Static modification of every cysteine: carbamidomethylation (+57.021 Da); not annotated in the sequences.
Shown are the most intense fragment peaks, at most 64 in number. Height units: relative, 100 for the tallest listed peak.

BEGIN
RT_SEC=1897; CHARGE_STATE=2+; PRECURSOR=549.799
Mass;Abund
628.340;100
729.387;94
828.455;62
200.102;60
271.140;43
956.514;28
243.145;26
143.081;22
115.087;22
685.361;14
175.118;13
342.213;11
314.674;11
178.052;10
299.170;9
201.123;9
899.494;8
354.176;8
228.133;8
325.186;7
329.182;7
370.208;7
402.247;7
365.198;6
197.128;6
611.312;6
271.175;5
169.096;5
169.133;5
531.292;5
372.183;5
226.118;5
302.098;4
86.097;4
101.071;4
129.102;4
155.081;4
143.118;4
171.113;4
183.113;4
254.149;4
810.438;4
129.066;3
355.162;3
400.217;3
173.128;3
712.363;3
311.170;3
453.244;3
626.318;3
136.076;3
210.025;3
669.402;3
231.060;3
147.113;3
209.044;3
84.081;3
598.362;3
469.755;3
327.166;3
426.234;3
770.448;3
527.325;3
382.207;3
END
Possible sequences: {"AAGAVTPEQVR": 0.99}
Modified residues: none
Molecular formula: C46H79N15O16
Monoisotopic mass: 1097.5829 Da
Protein: Probable cytosol aminopeptidase (pepA, A0A9R0U7J2)
Fragment matches: 101.071 Imm-Q; 115.087 a2; 129.066 internal AG; 143.081 b2; 143.118 internal AV-CO; 171.113 internal AV; 173.128 internal VT-CO; 175.118 y1; 183.113 internal VT-H2O; 200.102 b3; 201.123 internal VT; 228.133 internal QV; 243.145 a4; 271.140 b4; 299.170 internal AGAV; 314.674 y5++; 329.182 internal GAVT; 342.213 a5; 355.162 internal PEQ; 365.198 y6++; 370.208 b5; 402.247 y3; 453.244 b6-H2O; 469.755 y9-H2O++; 531.292 y4; 611.312 y5-NH3; 628.340 y5; 712.363 y6-NH3; 729.387 y6; 810.438 y7-H2O; 828.455 y7; 899.494 y8; 956.514 y9
Probable second peptide in the scan: AQQTAAPLAAR [z=2] - 527.325 y5; 598.362 y6; 669.402 y7; 770.448 y8

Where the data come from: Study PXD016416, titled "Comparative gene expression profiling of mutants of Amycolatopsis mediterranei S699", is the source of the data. Species: Amycolatopsis mediterranei S699. Sample conditions: material: cells. Digested with trypsin. Acquired on Q Exactive.